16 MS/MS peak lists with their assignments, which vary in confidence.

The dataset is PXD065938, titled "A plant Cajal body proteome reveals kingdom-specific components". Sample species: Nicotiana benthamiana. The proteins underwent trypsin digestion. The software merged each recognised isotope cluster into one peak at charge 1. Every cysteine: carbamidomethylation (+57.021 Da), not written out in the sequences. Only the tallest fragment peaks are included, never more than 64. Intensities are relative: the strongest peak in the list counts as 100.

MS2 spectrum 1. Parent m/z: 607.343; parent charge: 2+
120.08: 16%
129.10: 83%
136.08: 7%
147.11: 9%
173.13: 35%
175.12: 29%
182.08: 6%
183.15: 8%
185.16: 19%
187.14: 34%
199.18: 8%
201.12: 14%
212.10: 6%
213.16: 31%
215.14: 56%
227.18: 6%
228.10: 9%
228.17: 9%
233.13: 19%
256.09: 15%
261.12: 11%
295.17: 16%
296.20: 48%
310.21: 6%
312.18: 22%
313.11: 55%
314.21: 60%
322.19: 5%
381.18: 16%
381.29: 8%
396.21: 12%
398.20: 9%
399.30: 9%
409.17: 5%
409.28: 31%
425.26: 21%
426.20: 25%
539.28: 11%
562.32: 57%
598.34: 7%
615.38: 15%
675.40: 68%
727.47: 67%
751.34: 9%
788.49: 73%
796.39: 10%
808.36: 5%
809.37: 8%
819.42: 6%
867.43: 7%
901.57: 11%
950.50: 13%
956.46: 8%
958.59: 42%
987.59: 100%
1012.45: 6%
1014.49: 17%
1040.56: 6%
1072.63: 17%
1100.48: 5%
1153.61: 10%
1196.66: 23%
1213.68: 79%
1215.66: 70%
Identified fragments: 175.12: y1 | 312.18: y2 | 425.26: y3 | 562.32: y4 | 675.40: y5 | 788.49: y6 | 901.57: y7 | 958.59: y8 | 1072.63: y9 | 256.09: b2 | 313.11: b3 | 426.20: b4 | 539.28: b5 | 409.17: b4-NH3 | 228.10: a2 | 398.20: a4 | 598.34: p-H2O^2 | 1213.68: p
Call: [+26.0157]-DNGLLLHIHR (probable, 85%)
Cleavages seen: 9 of 9
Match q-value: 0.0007
Protein match: Ribulose bisphosphate carboxylase large chain (rbcL, Q3C1J4)

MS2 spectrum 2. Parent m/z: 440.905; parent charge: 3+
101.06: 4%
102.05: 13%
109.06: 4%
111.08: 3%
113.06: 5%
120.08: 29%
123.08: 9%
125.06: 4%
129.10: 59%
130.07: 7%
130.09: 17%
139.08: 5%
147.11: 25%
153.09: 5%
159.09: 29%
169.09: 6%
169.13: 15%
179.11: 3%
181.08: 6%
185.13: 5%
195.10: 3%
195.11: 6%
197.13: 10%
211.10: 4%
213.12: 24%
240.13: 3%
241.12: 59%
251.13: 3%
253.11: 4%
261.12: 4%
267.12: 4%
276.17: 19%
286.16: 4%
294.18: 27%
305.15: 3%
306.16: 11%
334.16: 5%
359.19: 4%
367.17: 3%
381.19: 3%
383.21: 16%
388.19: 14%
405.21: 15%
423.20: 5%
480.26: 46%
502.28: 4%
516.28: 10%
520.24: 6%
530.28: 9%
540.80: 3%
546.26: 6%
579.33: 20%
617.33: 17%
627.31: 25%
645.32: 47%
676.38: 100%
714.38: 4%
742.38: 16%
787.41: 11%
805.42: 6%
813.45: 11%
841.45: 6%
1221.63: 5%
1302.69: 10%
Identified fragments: 147.11: y1 | 294.18: y2 | 480.26: y3 | 579.33: y4 | 676.38: y5 | 805.42: y6 | 540.80: y8^2 | 241.12: b2 | 388.19: b3 | 516.28: b4 | 645.32: b5 | 742.38: b6 | 841.45: b7 | 129.10: y1-H2O | 130.09: y1-NH3 | 276.17: y2-H2O | 787.41: y6-H2O | 627.31: b5-H2O | 213.12: a2 | 617.33: a5 | 714.38: a6 | 813.45: a7 | 169.13: int PV-CO | 197.13: int PV | 286.16: int VW | 306.16: int WF-CO | 334.16: int WF | 383.21: int PVW | 405.21: int FKE | 520.24: int DFKE | 530.28: int PVWF | 102.05: imm. E | 120.08: imm. F | 159.09: imm. W
Call: [+26.0157]-VDFKEPVWFK (probable, 90%)
Cleavages seen: 8 of 9
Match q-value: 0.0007

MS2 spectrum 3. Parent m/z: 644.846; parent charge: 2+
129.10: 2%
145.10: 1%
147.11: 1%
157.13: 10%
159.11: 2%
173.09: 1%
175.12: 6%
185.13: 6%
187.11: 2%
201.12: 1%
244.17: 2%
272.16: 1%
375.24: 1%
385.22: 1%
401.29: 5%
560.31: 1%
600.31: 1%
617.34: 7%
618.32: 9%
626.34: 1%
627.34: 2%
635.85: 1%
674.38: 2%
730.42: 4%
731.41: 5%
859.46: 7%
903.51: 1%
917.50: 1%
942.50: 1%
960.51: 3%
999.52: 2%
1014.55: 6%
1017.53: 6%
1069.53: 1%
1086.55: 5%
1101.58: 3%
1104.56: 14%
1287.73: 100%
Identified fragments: 175.12: y1 | 375.24: y3 | 560.31: y5 | 617.34: y6 | 730.42: y7 | 859.46: y8 | 960.51: y9 | 1017.53: y10 | 1104.56: y11 | 185.13: b2 | 272.16: b3 | 600.31: y6-NH3 | 942.50: y9-H2O | 999.52: y10-H2O | 1086.55: y11-H2O | 157.13: a2 | 244.17: a3
Call: ALSGTQ[+0.9840]LGGQSIR (probable, 95%)
Cleavages seen: 9 of 12
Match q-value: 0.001

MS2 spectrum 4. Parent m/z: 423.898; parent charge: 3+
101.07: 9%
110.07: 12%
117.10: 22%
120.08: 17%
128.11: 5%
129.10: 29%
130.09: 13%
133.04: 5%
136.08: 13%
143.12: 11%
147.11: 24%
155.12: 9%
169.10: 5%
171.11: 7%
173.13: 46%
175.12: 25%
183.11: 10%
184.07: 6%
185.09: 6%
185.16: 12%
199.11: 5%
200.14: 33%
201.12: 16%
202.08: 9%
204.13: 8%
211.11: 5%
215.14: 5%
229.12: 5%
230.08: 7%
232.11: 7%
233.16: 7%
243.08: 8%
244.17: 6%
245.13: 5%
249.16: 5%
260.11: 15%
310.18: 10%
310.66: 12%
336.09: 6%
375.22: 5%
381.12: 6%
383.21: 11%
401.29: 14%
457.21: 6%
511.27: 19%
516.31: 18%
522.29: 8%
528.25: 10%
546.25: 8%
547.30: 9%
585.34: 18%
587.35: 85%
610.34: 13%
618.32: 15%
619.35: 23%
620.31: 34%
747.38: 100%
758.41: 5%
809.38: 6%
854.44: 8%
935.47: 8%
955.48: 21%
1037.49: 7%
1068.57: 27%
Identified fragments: 147.11: y1 | 244.17: y4^2 | 854.44: y7 | 955.48: y8 | 1068.57: y9 | 201.12: b2 | 129.10: y1-H2O | 130.09: y1-NH3 | 183.11: b2-H2O | 173.13: a2 | 101.07: imm. Q | 110.07: imm. H
Call: TVITDHDQVLK selected as M+1 (probable, 90%)
Cleavages seen: 5 of 10
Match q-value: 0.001

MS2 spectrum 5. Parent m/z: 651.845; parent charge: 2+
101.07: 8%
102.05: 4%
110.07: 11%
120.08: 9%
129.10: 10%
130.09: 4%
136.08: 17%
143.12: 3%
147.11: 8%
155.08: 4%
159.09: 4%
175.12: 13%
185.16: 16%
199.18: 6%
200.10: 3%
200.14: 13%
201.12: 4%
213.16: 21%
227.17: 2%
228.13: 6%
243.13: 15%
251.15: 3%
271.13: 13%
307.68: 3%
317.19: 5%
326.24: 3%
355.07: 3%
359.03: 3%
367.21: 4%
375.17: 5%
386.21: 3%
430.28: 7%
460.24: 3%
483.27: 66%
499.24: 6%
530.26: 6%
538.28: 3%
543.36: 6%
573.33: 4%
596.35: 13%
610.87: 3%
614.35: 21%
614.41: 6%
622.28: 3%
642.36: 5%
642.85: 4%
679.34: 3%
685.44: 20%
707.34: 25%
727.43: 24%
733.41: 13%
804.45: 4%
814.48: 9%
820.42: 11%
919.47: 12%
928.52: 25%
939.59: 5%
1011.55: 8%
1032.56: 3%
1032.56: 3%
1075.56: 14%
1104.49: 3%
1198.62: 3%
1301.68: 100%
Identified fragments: 175.12: y1 | 386.21: y4 | 483.27: y5 | 596.35: y6 | 733.41: y7 | 367.21: y7^2 | 804.45: y8 | 919.47: y9 | 460.24: y9^2 | 1032.56: y10 | 573.33: y11^2 | 271.13: b2 | 499.24: b4 | 707.34: b6 | 820.42: b7 | 243.13: a2 | 679.34: a6 | 110.07: imm. H
Call: [+42.0106]-DLLDAHIPPGGR (probable, 85%)
Cleavages seen: 9 of 11
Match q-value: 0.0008

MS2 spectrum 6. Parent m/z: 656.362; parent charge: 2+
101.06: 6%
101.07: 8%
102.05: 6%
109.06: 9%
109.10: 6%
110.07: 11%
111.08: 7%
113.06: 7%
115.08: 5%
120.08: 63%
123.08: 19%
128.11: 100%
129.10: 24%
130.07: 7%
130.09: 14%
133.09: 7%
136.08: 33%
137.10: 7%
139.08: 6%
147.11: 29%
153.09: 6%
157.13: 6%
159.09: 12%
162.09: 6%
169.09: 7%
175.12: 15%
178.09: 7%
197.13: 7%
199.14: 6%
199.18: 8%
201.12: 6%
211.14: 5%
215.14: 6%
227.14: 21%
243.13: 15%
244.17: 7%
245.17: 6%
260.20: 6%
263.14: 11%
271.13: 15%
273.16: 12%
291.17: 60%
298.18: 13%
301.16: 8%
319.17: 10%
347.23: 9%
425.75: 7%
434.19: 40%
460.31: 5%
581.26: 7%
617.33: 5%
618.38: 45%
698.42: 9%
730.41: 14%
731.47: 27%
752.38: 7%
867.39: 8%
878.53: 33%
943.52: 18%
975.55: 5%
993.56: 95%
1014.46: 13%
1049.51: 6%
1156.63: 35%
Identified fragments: 147.11: y1 | 260.20: y2 | 347.23: y3 | 460.31: y4 | 618.38: y6 | 731.47: y7 | 878.53: y8 | 993.56: y9 | 1156.63: y10 | 319.17: b2 | 434.19: b3 | 581.26: b4 | 129.10: y1-H2O | 130.09: y1-NH3 | 975.55: y9-H2O | 301.16: b2-H2O | 128.11: a1 | 291.17: a2 | 197.13: int TL-H2O | 201.12: int LS | 215.14: int TL | 120.08: imm. F | 136.08: imm. Y
Call: [+42.0106]-LYDFLGTLSLK (favoured, 80%)

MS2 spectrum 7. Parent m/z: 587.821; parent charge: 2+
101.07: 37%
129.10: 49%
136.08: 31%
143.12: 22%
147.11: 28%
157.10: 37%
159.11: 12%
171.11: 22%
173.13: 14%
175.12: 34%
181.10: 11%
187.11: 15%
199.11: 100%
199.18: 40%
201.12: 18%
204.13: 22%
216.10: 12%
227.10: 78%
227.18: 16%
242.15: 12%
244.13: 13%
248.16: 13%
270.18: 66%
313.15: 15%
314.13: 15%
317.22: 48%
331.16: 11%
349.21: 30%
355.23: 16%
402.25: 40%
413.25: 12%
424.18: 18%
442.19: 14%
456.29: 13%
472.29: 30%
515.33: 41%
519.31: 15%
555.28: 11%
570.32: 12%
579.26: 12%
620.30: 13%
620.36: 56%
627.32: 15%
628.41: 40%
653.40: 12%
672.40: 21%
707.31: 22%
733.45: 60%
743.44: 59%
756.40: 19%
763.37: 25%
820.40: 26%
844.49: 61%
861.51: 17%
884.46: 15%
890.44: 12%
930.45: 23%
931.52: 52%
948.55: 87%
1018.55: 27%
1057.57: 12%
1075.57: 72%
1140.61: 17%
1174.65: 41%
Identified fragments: 147.11: y1 | 248.16: y2 | 349.21: y3 | 519.31: y5 | 620.36: y6 | 733.45: y7 | 861.51: y8 | 227.10: b2 | 314.13: b3 | 442.19: b4 | 555.28: b5 | 129.10: y1-H2O | 424.18: b4-H2O | 199.11: a2 | 101.07: imm. Q
Call: [+26.0157]-EASQLTAVTTK (probable, 90%)
Cleavages seen: 8 of 10
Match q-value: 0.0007

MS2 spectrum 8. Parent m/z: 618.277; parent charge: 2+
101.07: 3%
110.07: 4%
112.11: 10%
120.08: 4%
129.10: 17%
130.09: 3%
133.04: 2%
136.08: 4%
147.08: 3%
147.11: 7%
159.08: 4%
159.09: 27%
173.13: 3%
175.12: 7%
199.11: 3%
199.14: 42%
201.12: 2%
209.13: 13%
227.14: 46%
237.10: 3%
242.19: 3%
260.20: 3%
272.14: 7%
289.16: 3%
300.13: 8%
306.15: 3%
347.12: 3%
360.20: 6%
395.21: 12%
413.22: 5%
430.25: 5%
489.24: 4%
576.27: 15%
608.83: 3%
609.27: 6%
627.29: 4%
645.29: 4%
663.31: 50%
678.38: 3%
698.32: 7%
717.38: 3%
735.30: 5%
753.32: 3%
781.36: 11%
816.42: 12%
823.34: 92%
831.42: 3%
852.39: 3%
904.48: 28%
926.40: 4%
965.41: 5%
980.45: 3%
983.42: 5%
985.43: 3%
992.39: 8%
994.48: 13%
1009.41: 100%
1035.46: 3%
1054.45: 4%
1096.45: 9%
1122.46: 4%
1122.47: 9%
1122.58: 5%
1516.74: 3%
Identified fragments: 175.12: y1 | 289.16: y2 | 360.20: y3 | 489.24: y4 | 576.27: y5 | 663.31: y6 | 823.34: y7 | 1009.41: y8 | 1096.45: y9 | 227.14: b2 | 413.22: b3 | 645.29: y6-H2O | 992.39: y8-NH3 | 209.13: b2-H2O | 395.21: b3-H2O | 112.11: a1 | 199.14: a2 | 609.27: p-H2O^2 | 347.12: int WC | 133.04: imm. C(cam) | 159.09: imm. W
Call: [+26.0157]-ISWCSSEANR (probable, 85%)
Cleavages seen: 9 of 9
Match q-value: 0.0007
Protein match: Coilin-like protein (U6BQ51)

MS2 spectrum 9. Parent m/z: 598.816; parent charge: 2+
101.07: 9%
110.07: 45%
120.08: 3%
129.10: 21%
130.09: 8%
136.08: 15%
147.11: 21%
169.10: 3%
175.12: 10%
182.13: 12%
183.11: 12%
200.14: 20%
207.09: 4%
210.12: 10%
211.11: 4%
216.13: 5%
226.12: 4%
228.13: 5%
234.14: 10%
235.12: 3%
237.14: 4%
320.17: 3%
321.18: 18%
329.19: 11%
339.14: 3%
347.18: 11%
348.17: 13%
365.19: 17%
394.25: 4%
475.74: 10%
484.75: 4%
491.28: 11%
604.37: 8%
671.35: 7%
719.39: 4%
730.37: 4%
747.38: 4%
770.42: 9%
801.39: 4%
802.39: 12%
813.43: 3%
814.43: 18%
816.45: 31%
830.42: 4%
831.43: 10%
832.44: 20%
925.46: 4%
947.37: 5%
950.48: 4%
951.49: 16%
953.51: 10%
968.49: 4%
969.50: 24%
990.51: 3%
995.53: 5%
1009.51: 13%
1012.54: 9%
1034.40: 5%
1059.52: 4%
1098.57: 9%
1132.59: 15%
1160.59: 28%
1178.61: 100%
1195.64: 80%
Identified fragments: 147.11: y1 | 234.14: y2 | 321.18: y3 | 491.28: y5 | 604.37: y6 | 719.39: y7 | 832.44: y8 | 969.50: y9 | 228.13: b2 | 365.19: b3 | 129.10: y1-H2O | 130.09: y1-NH3 | 216.13: y2-H2O | 814.43: y8-H2O | 951.49: y9-H2O | 210.12: b2-H2O | 211.11: b2-NH3 | 347.18: b3-H2O | 348.17: b3-NH3 | 101.07: a1 | 200.14: a2 | 110.07: imm. H
Call: QVHP[+15.9949]DIGISSK (favoured, 75%)

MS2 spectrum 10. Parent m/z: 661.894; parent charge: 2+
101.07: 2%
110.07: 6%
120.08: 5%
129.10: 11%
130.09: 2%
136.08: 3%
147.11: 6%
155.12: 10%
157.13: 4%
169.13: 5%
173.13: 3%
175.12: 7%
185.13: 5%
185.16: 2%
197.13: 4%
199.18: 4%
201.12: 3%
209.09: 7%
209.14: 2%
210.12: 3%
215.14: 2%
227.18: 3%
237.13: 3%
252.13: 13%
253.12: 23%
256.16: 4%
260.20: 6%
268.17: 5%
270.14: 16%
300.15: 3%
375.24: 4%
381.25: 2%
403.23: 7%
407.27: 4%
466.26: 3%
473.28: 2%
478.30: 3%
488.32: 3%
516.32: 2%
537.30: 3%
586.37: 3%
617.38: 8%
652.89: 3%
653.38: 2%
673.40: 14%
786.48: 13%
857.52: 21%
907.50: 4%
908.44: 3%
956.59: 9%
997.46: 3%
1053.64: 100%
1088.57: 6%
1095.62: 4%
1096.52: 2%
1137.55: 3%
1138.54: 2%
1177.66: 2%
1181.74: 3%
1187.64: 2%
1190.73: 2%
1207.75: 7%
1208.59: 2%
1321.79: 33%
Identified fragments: 175.12: y1 | 473.28: y4 | 586.37: y5 | 673.40: y6 | 786.48: y7 | 857.52: y8 | 956.59: y9 | 1053.64: y10 | 1181.74: y11 | 270.14: b2 | 466.26: b4 | 537.30: b5 | 252.13: b2-H2O | 253.12: b2-NH3 | 652.89: p-H2O^2 | 653.38: p-NH3^2 | 157.13: int AL-CO | 169.13: int PV-CO | 173.13: int LS-CO | 185.13: int AL | 197.13: int PV | 201.12: int LS | 268.17: int PVA | 381.25: int PVAL | 101.07: imm. Q
Call: [+26.0157]-DKPVALSIVQAR (favoured, 75%)

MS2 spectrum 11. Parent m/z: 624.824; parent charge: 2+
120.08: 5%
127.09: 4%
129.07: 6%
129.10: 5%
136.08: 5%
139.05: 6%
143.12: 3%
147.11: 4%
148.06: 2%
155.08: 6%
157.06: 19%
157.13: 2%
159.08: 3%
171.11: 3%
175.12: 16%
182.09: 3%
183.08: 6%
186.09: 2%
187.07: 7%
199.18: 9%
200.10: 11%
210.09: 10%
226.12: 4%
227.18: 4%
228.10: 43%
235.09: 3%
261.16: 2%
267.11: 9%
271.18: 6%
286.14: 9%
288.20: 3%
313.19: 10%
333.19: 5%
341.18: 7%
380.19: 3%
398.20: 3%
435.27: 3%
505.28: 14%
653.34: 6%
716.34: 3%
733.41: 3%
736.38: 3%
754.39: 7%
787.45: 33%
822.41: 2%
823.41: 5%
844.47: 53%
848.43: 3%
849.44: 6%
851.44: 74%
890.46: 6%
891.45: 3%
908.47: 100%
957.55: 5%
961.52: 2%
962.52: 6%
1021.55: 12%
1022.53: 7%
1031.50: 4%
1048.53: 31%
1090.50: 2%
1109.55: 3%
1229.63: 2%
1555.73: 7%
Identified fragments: 175.12: y1 | 288.20: y2 | 435.27: y3 | 653.34: y5 | 754.39: y6 | 851.44: y7 | 908.47: y8 | 1021.55: y9 | 157.06: b2 | 228.10: b3 | 341.18: b4 | 398.20: b5 | 271.18: y2-NH3 | 736.38: y6-H2O | 787.45: y7-CH4SO | 844.47: y8-CH4SO | 890.46: y8-H2O | 957.55: y9-CH4SO | 139.05: b2-H2O | 210.09: b3-H2O | 380.19: b5-H2O | 129.07: a2 | 200.10: a3 | 313.19: a4 | 127.09: int GP-CO | 143.12: int LG-CO | 155.08: int GP | 171.11: int LG | 120.08: imm. F
Call: [+42.0106]-GGALGPTM[+15.9949]AFLR (favoured, 80%)

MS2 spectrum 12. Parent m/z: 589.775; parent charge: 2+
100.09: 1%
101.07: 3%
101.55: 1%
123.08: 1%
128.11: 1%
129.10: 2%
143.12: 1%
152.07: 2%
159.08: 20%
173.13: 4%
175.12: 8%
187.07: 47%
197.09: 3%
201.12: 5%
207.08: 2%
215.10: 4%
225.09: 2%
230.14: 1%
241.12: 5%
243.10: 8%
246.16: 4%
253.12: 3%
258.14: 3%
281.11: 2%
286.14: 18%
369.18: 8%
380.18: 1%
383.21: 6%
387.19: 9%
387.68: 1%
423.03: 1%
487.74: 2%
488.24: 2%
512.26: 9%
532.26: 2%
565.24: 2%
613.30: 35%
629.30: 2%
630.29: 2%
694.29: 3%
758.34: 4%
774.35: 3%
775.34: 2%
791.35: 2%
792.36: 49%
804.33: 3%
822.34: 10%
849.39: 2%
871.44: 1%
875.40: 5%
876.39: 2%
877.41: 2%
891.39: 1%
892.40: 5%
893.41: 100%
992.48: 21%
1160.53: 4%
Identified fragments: none made
Call: unknown

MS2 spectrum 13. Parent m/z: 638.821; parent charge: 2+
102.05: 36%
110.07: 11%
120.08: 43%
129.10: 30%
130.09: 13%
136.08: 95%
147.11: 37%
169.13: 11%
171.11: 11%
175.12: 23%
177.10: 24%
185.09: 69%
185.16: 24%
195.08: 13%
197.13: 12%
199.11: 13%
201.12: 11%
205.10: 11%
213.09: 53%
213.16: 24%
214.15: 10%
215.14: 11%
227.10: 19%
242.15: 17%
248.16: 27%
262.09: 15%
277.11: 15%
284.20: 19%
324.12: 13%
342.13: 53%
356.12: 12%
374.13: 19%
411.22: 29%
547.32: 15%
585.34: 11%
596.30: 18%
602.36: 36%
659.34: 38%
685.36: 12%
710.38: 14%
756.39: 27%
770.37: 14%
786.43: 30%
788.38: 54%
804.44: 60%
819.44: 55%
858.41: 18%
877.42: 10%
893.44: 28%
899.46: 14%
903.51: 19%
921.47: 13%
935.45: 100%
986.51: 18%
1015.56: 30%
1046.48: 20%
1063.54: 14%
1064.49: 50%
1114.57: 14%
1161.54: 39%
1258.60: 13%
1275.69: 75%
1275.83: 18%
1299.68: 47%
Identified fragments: 175.12: y1 | 602.36: y5 | 804.44: y6 | 903.51: y7 | 374.13: b5 | 585.34: y5-NH3 | 786.43: y6-H2O | 1114.57: y10-H2O | 356.12: b5-H2O
Call: SGGGDVW[+15.9949]SLLNR (uncertain, 40%)

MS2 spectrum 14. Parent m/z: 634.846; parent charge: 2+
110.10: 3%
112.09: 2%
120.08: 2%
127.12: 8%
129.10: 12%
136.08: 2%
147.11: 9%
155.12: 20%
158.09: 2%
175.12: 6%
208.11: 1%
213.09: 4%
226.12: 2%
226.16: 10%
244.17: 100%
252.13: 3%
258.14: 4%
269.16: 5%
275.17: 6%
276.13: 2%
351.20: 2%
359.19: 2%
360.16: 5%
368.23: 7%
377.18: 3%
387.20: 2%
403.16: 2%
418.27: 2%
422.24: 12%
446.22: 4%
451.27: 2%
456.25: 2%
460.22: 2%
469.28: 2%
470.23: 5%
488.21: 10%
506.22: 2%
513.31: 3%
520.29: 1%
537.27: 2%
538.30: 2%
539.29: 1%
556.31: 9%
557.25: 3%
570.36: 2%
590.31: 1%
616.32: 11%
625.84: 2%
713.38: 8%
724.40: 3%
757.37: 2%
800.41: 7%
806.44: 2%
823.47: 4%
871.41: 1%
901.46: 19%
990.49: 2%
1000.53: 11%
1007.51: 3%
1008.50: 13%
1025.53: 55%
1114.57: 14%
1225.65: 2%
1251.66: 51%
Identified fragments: 147.11: y1 | 244.17: y2 | 359.19: y3 | 446.22: y4 | 713.38: y7 | 800.41: y8 | 901.46: y9 | 1000.53: y10 | 1114.57: y11 | 155.12: b1 | 269.16: b2 | 368.23: b3 | 469.28: b4 | 556.31: b5 | 724.40: b7 | 823.47: b8 | 1025.53: b10 | 129.10: y1-H2O | 226.16: y2-H2O | 252.13: b2-NH3 | 351.20: b3-NH3 | 451.27: b4-H2O | 538.30: b5-H2O | 539.29: b5-NH3 | 806.44: b8-NH3 | 1007.51: b10-H2O | 1008.50: b10-NH3 | 127.12: a1 | 625.84: p-H2O^2 | 213.09: int DP | 258.14: int AVS | 470.23: int PAVSD
Call: [+26.0157]-KNVTSPAVSDPK (probable, 90%)
Cleavages seen: 10 of 11
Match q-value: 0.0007

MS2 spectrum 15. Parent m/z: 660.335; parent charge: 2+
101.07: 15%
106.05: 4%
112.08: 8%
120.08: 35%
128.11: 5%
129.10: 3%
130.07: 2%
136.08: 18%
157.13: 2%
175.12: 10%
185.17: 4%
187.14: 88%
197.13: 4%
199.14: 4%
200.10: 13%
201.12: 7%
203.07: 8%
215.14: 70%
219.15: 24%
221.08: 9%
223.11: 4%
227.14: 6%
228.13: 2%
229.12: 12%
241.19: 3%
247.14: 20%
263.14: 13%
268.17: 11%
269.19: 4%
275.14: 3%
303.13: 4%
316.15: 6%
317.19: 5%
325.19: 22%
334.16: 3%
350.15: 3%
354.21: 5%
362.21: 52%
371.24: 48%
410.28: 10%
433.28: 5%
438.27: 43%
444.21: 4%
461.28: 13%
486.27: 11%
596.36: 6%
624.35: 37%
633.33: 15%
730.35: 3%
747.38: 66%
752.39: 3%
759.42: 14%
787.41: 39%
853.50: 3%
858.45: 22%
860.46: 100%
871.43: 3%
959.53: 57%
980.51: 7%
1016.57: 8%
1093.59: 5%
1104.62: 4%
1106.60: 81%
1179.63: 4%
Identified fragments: 106.05: y1 | 221.08: y2 | 334.16: y3 | 268.17: b2 | 325.19: b3 | 438.27: b4 | 624.35: b5 | 787.41: b6 | 858.45: b7 | 203.07: y2-H2O | 316.15: y3-H2O | 444.21: y4-H2O | 410.28: a4 | 596.36: a5 | 759.42: a6 | 101.07: imm. Q | 136.08: imm. Y
Call: [+26.0157]-IQGIWYAQLDS (probable, 90%)
Cleavages seen: 9 of 10
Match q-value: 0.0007

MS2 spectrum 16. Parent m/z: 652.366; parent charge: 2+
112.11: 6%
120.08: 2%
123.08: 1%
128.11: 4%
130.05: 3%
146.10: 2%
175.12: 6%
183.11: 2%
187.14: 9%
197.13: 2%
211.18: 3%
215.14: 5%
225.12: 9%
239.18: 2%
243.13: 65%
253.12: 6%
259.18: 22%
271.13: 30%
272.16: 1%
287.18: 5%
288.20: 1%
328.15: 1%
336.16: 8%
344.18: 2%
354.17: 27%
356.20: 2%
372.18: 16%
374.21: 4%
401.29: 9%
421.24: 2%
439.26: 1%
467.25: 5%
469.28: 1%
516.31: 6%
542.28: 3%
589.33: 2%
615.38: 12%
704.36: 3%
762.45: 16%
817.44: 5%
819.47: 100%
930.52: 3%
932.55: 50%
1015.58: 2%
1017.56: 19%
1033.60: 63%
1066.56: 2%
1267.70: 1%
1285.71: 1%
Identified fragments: 175.12: y1 | 288.20: y2 | 401.29: y3 | 516.31: y4 | 615.38: y5 | 762.45: y6 | 819.47: y7 | 932.55: y8 | 1033.60: y9 | 271.13: b2 | 372.18: b3 | 542.28: b5 | 1015.58: y9-H2O | 253.12: b2-H2O | 354.17: b3-H2O | 467.25: b4-H2O | 130.05: a1 | 243.13: a2 | 344.18: a3 | 187.14: int IT-CO | 197.13: int IT-H2O | 215.14: int IT | 272.16: int TLG | 120.08: imm. F
Call: [+42.0106]-DITLGFVDLLR (favoured, 65%)